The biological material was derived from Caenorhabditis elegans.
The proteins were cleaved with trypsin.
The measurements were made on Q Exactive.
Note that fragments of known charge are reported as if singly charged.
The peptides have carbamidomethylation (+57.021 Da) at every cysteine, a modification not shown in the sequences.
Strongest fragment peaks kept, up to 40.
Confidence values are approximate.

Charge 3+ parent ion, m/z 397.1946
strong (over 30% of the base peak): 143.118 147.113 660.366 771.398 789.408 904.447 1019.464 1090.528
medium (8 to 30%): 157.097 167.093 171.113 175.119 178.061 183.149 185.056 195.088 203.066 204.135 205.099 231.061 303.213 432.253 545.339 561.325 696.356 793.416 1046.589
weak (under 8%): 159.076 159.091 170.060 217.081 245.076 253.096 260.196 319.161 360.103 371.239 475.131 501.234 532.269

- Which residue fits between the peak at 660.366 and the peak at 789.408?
  The residue matching the gap of 129.042 is glutamate (E), residue mass 129.043.

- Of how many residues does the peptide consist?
  Residue count: 10.

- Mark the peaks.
  a2 = 143.118, y1 = 147.113, b2 = 171.113, int(DD-CO) = 203.066, int(DE-CO) = 217.081, int(DD) = 231.061, int(DE) = 245.076, y2 = 303.213, int(DDE) = 360.103, y3 = 432.253, int(DDED) = 475.131, y8-H2O²⁺ = 501.234, y4 = 545.339, y5 = 660.366, y6-H2O = 771.398, y6 = 789.408, y8 = 1019.464

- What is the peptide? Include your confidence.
  - GLDDEDIERK: firm

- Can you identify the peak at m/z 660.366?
  What appears at m/z 660.366 is y5, namely the last 5 residues (DIERK), charge 1+.

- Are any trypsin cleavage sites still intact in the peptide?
  1 left uncut: after R9.

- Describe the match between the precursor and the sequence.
  Calc. m/z 397.1947, error -0.2 ppm.